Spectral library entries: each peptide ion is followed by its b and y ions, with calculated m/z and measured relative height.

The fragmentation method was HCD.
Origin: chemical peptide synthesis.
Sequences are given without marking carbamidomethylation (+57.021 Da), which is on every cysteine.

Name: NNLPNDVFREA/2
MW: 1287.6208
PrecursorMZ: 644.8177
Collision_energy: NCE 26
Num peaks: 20
219.098 1 y2
229.093 45 b2
342.177 27 b3
375.199 3 y3
439.230 1 b4
474.233 13 y8^2
522.267 6 y4
530.775 8 y9^2
535.773 1 b9^2
587.796 1 y10^2
600.294 1 b10^2
621.336 4 y5
668.300 1 b6
736.362 2 y6
767.368 1 b7
850.405 5 y7
914.437 1 b8
947.458 100 y8
1060.542 8 y9
1070.538 1 b9

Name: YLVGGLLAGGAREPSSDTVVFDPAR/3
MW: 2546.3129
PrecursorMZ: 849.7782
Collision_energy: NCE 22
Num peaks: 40
175.119 2 y1
277.155 100 b2
343.209 31 y3
376.223 18 b3
433.245 7 b4
458.236 7 y4
490.266 7 b5
564.830 3 b12^2
603.350 26 b6
605.304 20 y5
629.351 8 b13^2
645.820 9 y12^2
704.373 32 y6
710.341 2 y13^2
716.434 21 b7
721.394 2 b15^2
787.471 20 b8
788.392 5 y14^2
803.441 9 y7
822.423 12 b17^2
823.910 7 y15^2
852.421 20 y16^2
872.947 11 b18^2
880.932 91 y17^2
904.489 7 y8
916.450 96 y18^2
922.481 12 b19^2
972.015 7 b20^2
972.992 65 y19^2
1029.534 15 y20^2
1058.045 22 y21^2
1086.556 88 y22^2
1103.063 6 b22^2
1106.548 2 y10
1128.652 3 b12
1136.090 73 y23^2
1192.632 3 y24^2
1257.695 4 b13
1290.632 4 y12
1419.675 2 y13

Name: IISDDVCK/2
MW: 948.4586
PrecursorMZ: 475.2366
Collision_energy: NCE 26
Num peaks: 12
147.113 1 y1
227.175 18 b2
307.143 6 y2
314.207 1 b3
362.153 1 y6^2
406.212 2 y3
418.695 2 y7^2
521.239 3 y4
544.261 1 b5
636.266 3 y5
723.298 100 y6
836.382 14 y7

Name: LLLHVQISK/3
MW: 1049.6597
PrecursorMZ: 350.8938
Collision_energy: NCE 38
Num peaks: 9
147.113 65 y1
227.175 11 b2
234.145 100 y2
347.229 43 y3
356.211 42 y6^2
475.287 30 y4
574.356 46 y5
711.415 18 y6
824.499 3 y7

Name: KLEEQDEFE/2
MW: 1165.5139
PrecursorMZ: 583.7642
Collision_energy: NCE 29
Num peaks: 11
148.060 100 y1
242.186 6 b2
295.129 65 y2
371.229 12 b3
372.182 3 b6^2
436.703 6 b7^2
500.271 7 b4
628.330 12 b5
743.357 29 b6
872.400 88 b7
1019.468 36 b8

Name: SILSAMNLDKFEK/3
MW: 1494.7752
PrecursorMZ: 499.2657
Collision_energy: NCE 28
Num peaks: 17
147.113 10 y1
201.123 31 b2
276.155 2 y2
314.207 3 b3
423.224 3 y3
447.240 3 y7^2
512.760 9 y8^2
548.279 16 y9^2
551.319 5 y4
591.795 53 y10^2
648.337 100 y11^2
666.346 4 y5
779.430 5 y6
893.473 11 y7
1024.513 6 y8
1095.550 4 y9
1182.582 2 y10

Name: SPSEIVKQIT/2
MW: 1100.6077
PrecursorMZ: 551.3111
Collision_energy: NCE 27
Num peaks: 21
120.066 59 y1
185.092 69 b2
233.150 34 y2
272.124 17 b3
351.231 2 y6^2
361.208 13 y3
401.167 52 b4
435.240 65 b8^2
459.269 3 y8^2
489.303 50 y4
491.782 60 b9^2
507.795 69 y9^2
514.251 48 b5
588.372 59 y5
613.319 43 b6
701.456 36 y6
741.414 44 b7
830.498 16 y7
869.473 100 b8
917.530 41 y8
982.557 33 b9

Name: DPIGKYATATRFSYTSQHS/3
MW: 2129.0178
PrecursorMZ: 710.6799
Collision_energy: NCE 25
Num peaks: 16
106.050 15 y1
213.087 33 b2
243.109 42 y2
326.171 25 b3
383.193 14 b4
511.287 10 b5
674.351 13 b6
693.326 26 y12^2
728.844 27 y13^2
810.376 58 y14^2
836.920 15 b15^2
874.424 19 y15^2
880.436 14 b16^2
902.934 100 y16^2
944.465 67 b17^2
959.476 28 y17^2

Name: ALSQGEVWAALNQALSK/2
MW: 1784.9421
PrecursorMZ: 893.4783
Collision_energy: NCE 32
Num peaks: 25
147.113 9 y1
185.128 26 b2
234.145 40 y2
272.160 9 b3
347.229 21 y3
400.219 6 b4
418.266 17 y4
457.241 6 b5
546.325 12 y5
586.283 16 b6
660.367 35 y6
665.362 2 y12^2
685.352 15 b7
773.452 31 y7
844.489 64 y8
871.431 9 b8
915.526 81 y9
942.468 10 b9
1013.505 8 b10
1101.605 100 y10
1126.589 3 b11
1200.674 40 y11
1329.716 12 y12
1386.738 29 y13
1601.828 2 y15

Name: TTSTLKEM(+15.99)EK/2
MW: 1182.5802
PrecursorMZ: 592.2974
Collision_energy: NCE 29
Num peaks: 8
147.113 41 y1
203.103 71 b2
276.155 12 y2
491.250 92 y8^2
541.774 45 y9^2
680.328 33 y5
793.412 32 y6
981.492 100 y8